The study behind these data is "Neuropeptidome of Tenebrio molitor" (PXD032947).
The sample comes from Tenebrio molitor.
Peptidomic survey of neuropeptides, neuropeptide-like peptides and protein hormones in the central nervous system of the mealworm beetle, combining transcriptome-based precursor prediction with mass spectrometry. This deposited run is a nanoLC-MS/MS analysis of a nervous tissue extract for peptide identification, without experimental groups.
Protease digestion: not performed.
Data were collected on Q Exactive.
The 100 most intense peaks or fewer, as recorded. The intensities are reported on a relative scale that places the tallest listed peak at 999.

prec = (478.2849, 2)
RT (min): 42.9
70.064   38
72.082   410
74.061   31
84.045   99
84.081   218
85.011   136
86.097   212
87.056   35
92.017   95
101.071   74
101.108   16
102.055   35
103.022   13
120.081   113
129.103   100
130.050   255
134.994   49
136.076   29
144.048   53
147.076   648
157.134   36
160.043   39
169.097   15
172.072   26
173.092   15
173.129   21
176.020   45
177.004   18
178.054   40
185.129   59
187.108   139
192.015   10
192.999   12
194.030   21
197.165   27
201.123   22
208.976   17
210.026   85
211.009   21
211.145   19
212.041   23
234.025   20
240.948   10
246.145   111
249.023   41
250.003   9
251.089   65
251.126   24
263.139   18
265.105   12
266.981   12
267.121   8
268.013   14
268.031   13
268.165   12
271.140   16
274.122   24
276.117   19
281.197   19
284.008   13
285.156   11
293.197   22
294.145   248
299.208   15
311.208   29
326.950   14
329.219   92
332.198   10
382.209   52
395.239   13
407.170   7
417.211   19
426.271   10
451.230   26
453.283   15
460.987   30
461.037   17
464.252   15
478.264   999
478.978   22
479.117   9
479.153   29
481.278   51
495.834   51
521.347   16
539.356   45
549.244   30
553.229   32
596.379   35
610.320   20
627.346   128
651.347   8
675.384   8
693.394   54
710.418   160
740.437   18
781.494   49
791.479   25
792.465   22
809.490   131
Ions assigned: imm. P 70.064 | imm. V 72.082 | imm. Q-NH3 84.045 | imm. K-NH3 84.081 | imm. L/I 86.097 | imm. N 87.056 | imm. Q 101.071 | a(1) 101.108 | y(1)-NH3 130.050 | y(1) 147.076 | int(GN) 172.072 | int(SL-CO) 173.129 | int(SL) 201.123 | int(LP) 211.145 | y(2) 246.145 | int(PLG) 268.165 | int(GNV) 271.140 | int(LGN) 285.156 | b(3)-H2O 311.208 | b(3) 329.219 | int(PLGN) 382.209 | y(4) 417.211 | b(4) 426.271 | int(PLGNV) 481.278 | b(5)-H2O 521.347 | b(5) 539.356 | b(6) 596.379 | y(6)-NH3 610.320 | y(6) 627.346 | b(7)-NH3 693.394 | b(7) 710.418 | y(7) 740.437 | a(8) 781.494 | b(8)-H2O 791.479 | b(8)-NH3 792.465 | b(8) 809.490
Leading candidate: KSLPLGNVQ
Certainty: high
Mods: none
Formula: C42H74N12O13
Theoretical neutral mass: 954.5498 Da
Error: +5.7 ppm
Backbone bonds with an ion: 7 of 8
Precursor neutral mass: 954.555 Da
Residues whose order the peaks leave open: K1-S2